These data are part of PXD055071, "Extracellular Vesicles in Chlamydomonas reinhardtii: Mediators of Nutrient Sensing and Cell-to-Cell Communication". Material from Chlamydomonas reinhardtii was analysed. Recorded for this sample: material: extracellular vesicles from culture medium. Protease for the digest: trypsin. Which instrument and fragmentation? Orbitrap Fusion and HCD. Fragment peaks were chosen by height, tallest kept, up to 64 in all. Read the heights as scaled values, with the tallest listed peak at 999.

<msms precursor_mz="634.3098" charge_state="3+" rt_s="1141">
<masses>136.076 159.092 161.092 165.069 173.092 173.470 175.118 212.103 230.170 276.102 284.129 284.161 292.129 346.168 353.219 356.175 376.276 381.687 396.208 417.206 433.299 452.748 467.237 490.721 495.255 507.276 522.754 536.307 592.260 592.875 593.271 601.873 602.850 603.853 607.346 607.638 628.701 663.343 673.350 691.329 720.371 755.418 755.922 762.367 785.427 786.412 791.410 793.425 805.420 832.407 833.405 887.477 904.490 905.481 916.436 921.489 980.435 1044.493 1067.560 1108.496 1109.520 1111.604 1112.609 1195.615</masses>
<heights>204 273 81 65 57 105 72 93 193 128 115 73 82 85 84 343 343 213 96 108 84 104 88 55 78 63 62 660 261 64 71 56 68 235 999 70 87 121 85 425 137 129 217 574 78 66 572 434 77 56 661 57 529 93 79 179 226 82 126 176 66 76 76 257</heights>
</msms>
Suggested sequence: (tmt)-DSC(cam)VAAM(ox)QWAC(cam)K(tmt), 99%
PTMs: a TMT 6/10/11-plex tag on the N-terminus, carbamidomethylation on C3, oxidation on M7, carbamidomethylation on C11 and a TMT 6/10/11-plex tag on K12 | Theoretical neutral mass: 1899.9047 Da | Matched intensity: 49% | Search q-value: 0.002 | Taxon: Chlamydomonas reinhardtii | Measured neutral mass: 1899.908 Da
Peak identities: imm(W) (159.092), whole tag (230.170), int(M(ox)Q) (276.102), y1 (376.276), y2 (536.307), b3 (592.260), y3 (607.346), b4 (691.329), b5 (762.367), y4 (793.425), b6 (833.405), b7-CH4SO (916.436), y5 (921.489), b7 (980.435), b8-CH4SO (1044.493), b8 (1108.496)